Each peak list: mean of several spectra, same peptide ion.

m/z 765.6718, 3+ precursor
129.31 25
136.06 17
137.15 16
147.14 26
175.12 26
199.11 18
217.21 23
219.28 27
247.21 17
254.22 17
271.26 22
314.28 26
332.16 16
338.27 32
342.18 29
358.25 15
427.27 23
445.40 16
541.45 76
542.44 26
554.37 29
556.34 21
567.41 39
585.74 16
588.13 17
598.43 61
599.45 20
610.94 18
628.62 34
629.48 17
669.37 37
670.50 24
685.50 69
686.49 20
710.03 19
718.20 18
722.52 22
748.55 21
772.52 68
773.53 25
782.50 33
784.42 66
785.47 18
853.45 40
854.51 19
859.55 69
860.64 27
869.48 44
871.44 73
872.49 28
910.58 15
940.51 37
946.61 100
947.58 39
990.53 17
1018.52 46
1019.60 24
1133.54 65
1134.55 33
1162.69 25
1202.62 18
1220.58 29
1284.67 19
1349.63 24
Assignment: NRAPDDDSFDSESSSSGPPTVK 99%
Calculated mass: 2293.9935 Da
Share of listed intensity explained: 68%
Backbone bonds with an ion: 15 of 21
Residues whose order the peaks leave open: N1-R2, P4-D5, S8-F9, P18-V21
Marked peaks:
129.31 25 ?
136.06 17 ?
137.15 16 ?
147.14 26 y1
175.12 26 ?
199.11 18 ?
217.21 23 ?
219.28 27 ?
247.21 17 ?
254.22 17 b2-NH3
271.26 22 b2
314.28 26 a3
332.16 16 ?
338.27 32 ?
342.18 29 b3
358.25 15 ?
427.27 23 y4-NH3 or b8-H2O 2+
445.40 16 ?
541.45 76 y5
542.44 26 y5 isotope
554.37 29 b5
556.34 21 ?
567.41 39 b10 2+
585.74 16 ?
588.13 17 ?
598.43 61 y6
599.45 20 y6 isotope
610.94 18 b11 2+
628.62 34 ?
629.48 17 ?
669.37 37 b6
670.50 24 ?
685.50 69 y7
686.49 20 y7 isotope
710.03 19 b13-H2O 2+
718.20 18 ?
722.52 22 ?
748.55 21 ?
772.52 68 y8
773.53 25 y8 isotope
782.50 33 ?
784.42 66 b7
785.47 18 b7 isotope
853.45 40 b8-H2O
854.51 19 b8-H2O isotope
859.55 69 y9
860.64 27 y9 isotope
869.48 44 ?
871.44 73 b8 or y17 2+
872.49 28 ?
910.58 15 ?
940.51 37 ?
946.61 100 y10
947.58 39 y10 isotope
990.53 17 a9
1018.52 46 b9
1019.60 24 b9 isotope
1133.54 65 b10
1134.55 33 b10 isotope
1162.69 25 y12
1202.62 18 ?
1220.58 29 b11
1284.67 19 ?
1349.63 24 b12

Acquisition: The sample was taken from Zea mays. For these spectra the fragmentation method was HCD. Fragment tolerance: 0.5 m/z.